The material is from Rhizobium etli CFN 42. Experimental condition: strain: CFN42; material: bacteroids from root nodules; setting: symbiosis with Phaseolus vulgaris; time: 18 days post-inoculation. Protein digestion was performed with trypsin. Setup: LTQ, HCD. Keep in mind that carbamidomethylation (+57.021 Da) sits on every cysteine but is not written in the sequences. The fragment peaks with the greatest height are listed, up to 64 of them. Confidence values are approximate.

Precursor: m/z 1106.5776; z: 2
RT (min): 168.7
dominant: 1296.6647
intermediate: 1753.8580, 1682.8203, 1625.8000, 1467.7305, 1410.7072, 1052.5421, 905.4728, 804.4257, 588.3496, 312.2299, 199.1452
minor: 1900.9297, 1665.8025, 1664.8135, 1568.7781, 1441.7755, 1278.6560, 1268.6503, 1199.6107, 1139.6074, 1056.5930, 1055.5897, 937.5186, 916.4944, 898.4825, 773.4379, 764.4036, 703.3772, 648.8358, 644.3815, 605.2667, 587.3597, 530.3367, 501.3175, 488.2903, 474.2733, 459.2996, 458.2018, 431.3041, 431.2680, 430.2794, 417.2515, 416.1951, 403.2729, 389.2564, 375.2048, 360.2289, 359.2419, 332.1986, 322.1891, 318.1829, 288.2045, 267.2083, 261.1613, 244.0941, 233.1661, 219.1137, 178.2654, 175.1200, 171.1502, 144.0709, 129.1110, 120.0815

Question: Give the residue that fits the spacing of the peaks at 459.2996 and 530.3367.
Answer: The match is alanine (A): gap 71.0371, residue mass 71.0371.

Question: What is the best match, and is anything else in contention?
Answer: VVIFAGGTGNPFFTTDSAAALR
Assignment confidence: 99%
Close rivals: nothing close

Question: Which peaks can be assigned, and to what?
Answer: 175.1200 is y1, 288.2045 is y2, 359.2419 is y3, 430.2794 is y4, 501.3175 is y5, 588.3496 is y6, 703.3772 is y7, 804.4257 is y8, 905.4728 is y9, 1052.5421 is y10, 1199.6107 is y11, 1296.6647 is y12, 648.8358 is y12++, 1410.7072 is y13, 1467.7305 is y14, 1568.7781 is y15, 1625.8000 is y16, 1682.8203 is y17, 1753.8580 is y18, 1900.9297 is y19, 199.1452 is b2, 312.2299 is b3, 459.2996 is b4, 530.3367 is b5, 587.3597 is b6, 644.3815 is b7, 916.4944 is b10, 1278.6560 is y12-H2O, 1664.8135 is y17-H2O, 1665.8025 is y17-NH3, 898.4825 is b10-H2O, 171.1502 is a2, 431.3041 is a4, 219.1137 is internal-FA, 233.1661 is internal-IF-CO, 261.1613 is internal-IF, 332.1986 is internal-IFA, 360.2289 is internal-VIF, 416.1951 is internal-GNPF, 431.2680 is internal-VIFA, 120.0815 is imm(F)

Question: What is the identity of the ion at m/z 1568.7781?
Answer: m/z 1568.7781 represents y15, namely the last 15 residues (TGNPFFTTDSAAALR), charge 1+.